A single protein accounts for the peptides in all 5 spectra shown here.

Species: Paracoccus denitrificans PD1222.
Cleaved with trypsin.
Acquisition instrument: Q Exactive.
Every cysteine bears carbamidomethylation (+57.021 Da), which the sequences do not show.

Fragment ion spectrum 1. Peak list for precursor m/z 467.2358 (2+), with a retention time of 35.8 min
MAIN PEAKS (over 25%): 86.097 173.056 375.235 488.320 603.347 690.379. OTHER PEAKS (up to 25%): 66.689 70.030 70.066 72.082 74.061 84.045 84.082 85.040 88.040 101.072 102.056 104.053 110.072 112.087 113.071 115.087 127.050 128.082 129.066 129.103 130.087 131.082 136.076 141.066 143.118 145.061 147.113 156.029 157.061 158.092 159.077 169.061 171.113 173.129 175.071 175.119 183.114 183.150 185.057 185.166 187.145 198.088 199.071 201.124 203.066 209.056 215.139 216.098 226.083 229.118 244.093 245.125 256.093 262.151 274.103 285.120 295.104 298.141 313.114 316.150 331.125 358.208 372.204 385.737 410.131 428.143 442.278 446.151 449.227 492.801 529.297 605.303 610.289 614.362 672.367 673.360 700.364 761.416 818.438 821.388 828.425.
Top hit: DGASDLLSR (99%)
Labelled peaks:
imm(L/I)	86.097
a1	88.040
int GA-28	101.072
imm(R-17)	112.087
int GA	129.066
int AS-28	131.082
int AS-18	141.066
a2	145.061
y1-17	158.092
int AS	159.077
b2	173.056
int LS-28	173.129
int SD-28	175.071
y1	175.119
int LS-18	183.114
int SD-18	185.057
int LS	201.124
int SD	203.066
a3	216.098
b3-18	226.083
int DL	229.118
b3	244.093
y2-17	245.125
int ASD-18	256.093
y2	262.151
int ASD	274.103
int SDL-18	298.141
b4-18	313.114
int SDL	316.150
b4	331.125
y3-17	358.208
y7-18^2+	372.204
y3	375.235
b5-18	428.143
b5	446.151
y4	488.320
y5	603.347
y6-18	672.367
y6	690.379
y7	761.416
y8	818.438

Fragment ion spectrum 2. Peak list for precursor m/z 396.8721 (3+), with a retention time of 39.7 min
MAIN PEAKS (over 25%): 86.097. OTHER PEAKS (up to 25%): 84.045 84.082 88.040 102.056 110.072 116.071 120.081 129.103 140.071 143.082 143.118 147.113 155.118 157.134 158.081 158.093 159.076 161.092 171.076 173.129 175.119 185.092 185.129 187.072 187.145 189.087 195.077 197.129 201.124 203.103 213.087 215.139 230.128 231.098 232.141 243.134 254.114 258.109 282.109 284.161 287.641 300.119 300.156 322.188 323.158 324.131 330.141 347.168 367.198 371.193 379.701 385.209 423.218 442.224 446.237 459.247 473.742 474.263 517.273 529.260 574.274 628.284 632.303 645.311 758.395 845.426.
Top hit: IETSIADHFR (99%)
Labelled peaks:
imm(E-18)	84.045
imm(L/I)	86.097
imm(D)	88.040
imm(E)	102.056
imm(H)	110.072
imm(F)	120.081
int IA-28	157.134
y1-17	158.093
int AD-28	159.076
int TS-28	161.092
int TS-18	171.076
int SI-28	173.129
y1	175.119
int IA	185.129
int AD	187.072
int TS	189.087
int SI	201.124
int ET-28	203.103
int ET-18	213.087
a2	215.139
y3^2+	230.128
int ET	231.098
b2	243.134
y4^2+	287.641
int IAD	300.156
y2	322.188
y5^2+	323.158
int ADH	324.131
y6^2+	379.701
y7^2+	423.218
y3-17	442.224
y3	459.247
y8^2+	473.742
y9-18^2+	529.260
y4	574.274
y5-17	628.284
y5	645.311
y6	758.395
y7	845.426

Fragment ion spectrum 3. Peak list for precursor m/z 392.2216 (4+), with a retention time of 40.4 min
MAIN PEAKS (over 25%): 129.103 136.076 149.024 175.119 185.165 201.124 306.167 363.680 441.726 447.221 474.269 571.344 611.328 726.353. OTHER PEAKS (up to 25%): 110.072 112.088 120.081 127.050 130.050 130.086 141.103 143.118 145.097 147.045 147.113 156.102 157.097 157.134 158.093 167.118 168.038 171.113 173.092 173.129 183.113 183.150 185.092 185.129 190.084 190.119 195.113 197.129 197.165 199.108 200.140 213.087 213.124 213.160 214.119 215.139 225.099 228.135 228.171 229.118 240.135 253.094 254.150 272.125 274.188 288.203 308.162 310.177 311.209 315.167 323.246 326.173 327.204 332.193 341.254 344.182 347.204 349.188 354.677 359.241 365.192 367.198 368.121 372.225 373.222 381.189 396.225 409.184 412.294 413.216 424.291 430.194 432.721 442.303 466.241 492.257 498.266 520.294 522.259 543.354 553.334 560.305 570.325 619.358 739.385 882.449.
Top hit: KVLTEIGVDHDALR (99%)
Labelled peaks:
imm(H)	110.072
imm(R-17)	112.088
y1-17	158.093
y1	175.119
b2	228.171
int GVD	272.125
y2	288.203
y5^2+	306.167
b3-18	323.246
int LTE-18	326.173
b3	341.254
int LTE	344.182
y6-18^2+	354.677
y3	359.241
y6^2+	363.680
int DHD	368.121
int GVDH	409.184
y7^2+	413.216
b4-18	424.291
y8-18^2+	432.721
y8^2+	441.726
b4	442.303
y4	474.269
y9^2+	498.266
a5	543.354
b5-18	553.334
b5	571.344
y5	611.328
y6	726.353
y8	882.449

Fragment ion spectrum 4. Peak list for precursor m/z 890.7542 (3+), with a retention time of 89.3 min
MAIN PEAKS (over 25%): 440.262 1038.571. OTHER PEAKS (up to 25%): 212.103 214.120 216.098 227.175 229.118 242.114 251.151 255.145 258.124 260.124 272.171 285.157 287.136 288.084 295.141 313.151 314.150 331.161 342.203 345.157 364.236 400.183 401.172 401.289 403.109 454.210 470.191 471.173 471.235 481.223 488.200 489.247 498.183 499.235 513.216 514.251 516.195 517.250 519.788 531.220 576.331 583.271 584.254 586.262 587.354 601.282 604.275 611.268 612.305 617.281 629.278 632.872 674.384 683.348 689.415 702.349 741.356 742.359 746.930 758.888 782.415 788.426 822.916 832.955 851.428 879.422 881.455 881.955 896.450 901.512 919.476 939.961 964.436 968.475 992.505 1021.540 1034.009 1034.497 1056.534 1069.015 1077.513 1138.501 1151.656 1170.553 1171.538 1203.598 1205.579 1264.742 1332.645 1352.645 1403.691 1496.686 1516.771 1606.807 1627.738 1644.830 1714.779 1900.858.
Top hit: TGTAWSMGSFGAIAEFHHVAGDPAPR (99%)
Labelled peaks:
b3-18	242.114
y2-17	255.145
b3	260.124
y2	272.171
b4-18	313.151
b4	331.161
int AWS	345.157
y4	440.262
b5-18	499.235
b6-18	586.262
b6	604.275
y6	612.305
y7	683.348
y13^2+	702.349
y14^2+	758.888
y8	782.415
y16^2+	822.916
y17^2+	896.450
y9	919.476
y18^2+	939.961
y19^2+	968.475
y10	1056.534
y21^2+	1077.513
y22^2+	1170.553
y11	1203.598
y12	1332.645
y13	1403.691
y14	1516.771
y16	1644.830

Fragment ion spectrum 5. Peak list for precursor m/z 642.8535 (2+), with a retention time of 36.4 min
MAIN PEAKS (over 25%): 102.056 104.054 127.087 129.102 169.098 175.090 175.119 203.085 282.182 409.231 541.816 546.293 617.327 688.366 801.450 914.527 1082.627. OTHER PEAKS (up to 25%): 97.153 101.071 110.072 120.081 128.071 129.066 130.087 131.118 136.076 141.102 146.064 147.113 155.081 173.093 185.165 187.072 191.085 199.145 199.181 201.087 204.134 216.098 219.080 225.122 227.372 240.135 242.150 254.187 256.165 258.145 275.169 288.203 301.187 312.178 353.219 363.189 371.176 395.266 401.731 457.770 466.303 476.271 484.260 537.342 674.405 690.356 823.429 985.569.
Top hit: AMPAILAAHPHR (99%)
Labelled peaks:
imm(M)	104.054
imm(H)	110.072
int PA-28	141.102
int PA	169.098
a2	175.090
y1	175.119
b2	203.085
int LAA	256.165
int PAI	282.182
y2	312.178
b4	371.176
int PAIL	395.266
y3	409.231
y8^2+	457.770
int PAILA	466.303
b5	484.260
int PAILAA	537.342
y10^2+	541.816
y4	546.293
y5	617.327
y6	688.366
y7	801.450
y8	914.527
y9	985.569
y10	1082.627

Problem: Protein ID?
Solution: Uncharacterized protein (Pden_1366, A1B1S3).

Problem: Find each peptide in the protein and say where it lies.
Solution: IETSIADHFR (9-18), TGTAWSMGSFGAIAEFHHVAGDPAPR (20-45), KVLTEIGVDHDALR (100-113), AMPAILAAHPHR (161-172), DGASDLLSR (310-318).

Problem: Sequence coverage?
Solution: 71 of 338 residues, which is 21%.